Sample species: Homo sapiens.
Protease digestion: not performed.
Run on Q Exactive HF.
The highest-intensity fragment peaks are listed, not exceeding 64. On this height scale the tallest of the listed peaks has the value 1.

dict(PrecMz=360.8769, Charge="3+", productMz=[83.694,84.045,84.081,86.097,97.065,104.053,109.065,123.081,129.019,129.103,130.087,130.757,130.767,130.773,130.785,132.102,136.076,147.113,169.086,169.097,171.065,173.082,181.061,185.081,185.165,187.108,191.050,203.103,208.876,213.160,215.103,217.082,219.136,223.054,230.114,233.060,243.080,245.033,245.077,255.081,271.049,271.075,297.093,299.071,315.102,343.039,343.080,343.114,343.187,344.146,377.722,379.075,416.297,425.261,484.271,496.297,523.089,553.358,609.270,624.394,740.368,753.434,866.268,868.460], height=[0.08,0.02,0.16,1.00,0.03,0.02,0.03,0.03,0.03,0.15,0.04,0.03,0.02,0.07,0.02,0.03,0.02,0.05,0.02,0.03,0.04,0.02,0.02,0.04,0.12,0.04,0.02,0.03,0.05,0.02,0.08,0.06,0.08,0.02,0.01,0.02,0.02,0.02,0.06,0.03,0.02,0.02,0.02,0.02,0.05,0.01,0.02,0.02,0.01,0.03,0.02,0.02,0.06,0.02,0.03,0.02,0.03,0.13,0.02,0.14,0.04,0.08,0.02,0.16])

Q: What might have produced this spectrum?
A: IVDEAHRLK
Confidence: fairly confident, 90%
Alternatives: IVDEAHRIK (doubtful, 5%)

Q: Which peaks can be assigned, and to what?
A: {"imm. E-H2O": 84.05, "imm. K-NH3": 84.08, "imm. L/I": 86.10, "y1-H2O+": 129.10, "y1-NH3+": 130.09, "y1+": 147.11, "a2+": 185.17, "int. VD-CO": 187.11, "b2+": 213.16, "int. VD": 215.10, "int. DE-CO": 217.08, "int. DE": 245.08, "int. VDE": 344.15, "y3+": 416.30, "y8++": 484.27, "y4+": 553.36, "y5+": 624.39, "y6+": 753.43, "y7+": 868.46}